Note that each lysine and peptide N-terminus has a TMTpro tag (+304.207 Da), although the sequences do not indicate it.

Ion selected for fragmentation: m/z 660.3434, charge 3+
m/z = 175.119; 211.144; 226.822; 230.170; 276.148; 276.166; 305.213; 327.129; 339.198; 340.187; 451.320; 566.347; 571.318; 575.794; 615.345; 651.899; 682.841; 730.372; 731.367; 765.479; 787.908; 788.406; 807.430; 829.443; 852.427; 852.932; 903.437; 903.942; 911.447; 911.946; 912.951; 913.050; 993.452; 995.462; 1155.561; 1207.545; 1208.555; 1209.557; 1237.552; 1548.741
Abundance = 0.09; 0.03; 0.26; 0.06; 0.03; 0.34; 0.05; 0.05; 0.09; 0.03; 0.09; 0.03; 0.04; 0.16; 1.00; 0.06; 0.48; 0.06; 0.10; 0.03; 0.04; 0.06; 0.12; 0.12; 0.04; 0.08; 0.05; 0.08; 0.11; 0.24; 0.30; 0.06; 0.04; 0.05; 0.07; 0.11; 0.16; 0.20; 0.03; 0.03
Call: SERFPNDVDPIETR (confidence 99%)
Mass error: +0.2 ppm
Share of listed intensity explained: 58%
Cleavages seen: 9 of 13
Observed mass: 1978.008 Da
Order taken from the database: S1-R3, P5-D7
Peak annotations:
175.119,y1+
211.144,internal PI
276.166,y2+
305.213,cleaved tag
327.129,internal PND
339.198,b3++
340.187,internal PIE
575.794,b7++
615.345,y5+
682.841,b9++
730.372,y6+
731.367,b10++
787.908,b11++
788.406,b11++ M+1
807.430,b4-NH3+
829.443,y7+
852.427,b12++
1155.561,y10+

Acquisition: Digestion enzyme: trypsin. Spectrometer: Orbitrap Fusion Lumos.